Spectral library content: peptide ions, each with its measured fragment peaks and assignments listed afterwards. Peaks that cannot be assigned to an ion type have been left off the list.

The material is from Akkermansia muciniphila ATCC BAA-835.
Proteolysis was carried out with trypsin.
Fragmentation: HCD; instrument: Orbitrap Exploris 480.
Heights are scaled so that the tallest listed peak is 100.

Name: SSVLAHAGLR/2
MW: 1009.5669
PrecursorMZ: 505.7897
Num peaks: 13
175.070 5 b2
175.119 15 y1
256.129 11 b3-H2O
271.175 4 y2-NH3
274.139 4 b3
369.221 9 y7^2
416.257 7 y4
418.756 6 y8^2
553.320 14 y5
624.356 26 y6
648.349 100 b7-H2O
737.444 22 y7
836.502 5 y8
ID confidence: very high

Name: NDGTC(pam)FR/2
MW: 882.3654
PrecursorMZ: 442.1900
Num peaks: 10
158.093 10 y1-NH3
175.119 34 y1
202.082 25 a2
230.076 24 b2
322.187 32 y2
496.232 52 y3
597.283 31 y4
654.301 100 y5
751.323 7 y6-H2O
769.329 36 y6
ID confidence: high